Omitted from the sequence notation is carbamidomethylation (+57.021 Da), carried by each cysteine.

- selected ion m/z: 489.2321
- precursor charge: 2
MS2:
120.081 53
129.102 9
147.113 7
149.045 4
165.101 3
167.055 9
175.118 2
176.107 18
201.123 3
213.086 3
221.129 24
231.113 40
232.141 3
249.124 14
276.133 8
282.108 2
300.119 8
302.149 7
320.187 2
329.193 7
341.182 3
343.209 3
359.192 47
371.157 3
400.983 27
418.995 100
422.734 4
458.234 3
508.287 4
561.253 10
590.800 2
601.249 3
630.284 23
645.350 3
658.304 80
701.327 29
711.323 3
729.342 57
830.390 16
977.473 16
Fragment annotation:
| m/z | ion |
|---|---|
| 147.113 | y1 +K |
| 359.192 | y3 +PD |
| 561.253 | y5 +SD |
| 658.304 | y6 +P |
| 729.342 | y7 +A |
| 830.390 | y8 +T |
| 249.124 | b2 +FT |
| 129.102 | y1-H2O |
| 341.182 | y3-H2O |
| 231.113 | b2-H2O |
| 302.149 | b3-H2O |
| 221.129 | a2 |
| 213.086 | internal DP |
| 282.108 | internal PSD-H2O |
| 300.119 | internal PSD |
| 371.157 | internal APSD |
| 120.081 | immonium F |
Peptide: FTAPSDPDK (prob. 99%)
Formula: C43H64N10O16
Monoisotopic mass: 976.4502 Da
Mass error: -0.5 ppm
Share of listed intensity explained: 58%
Bonds covered: 6 of 8
Precursor neutral mass: 976.450 Da

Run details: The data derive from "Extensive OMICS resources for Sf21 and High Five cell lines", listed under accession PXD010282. The study covers Spodoptera frugiperda and Trichoplusia ni. Recorded for this sample: strain: High Five; material: cells; extract: tryptic peptides, high pH reversed-phase prefractionated; method: MaxQuant Andromeda peak list, HCD FTMS. The enzyme used for digestion was trypsin. These are deconvoluted peaks, so an ion of higher charge, the precursor included, can appear at its 1+ m/z.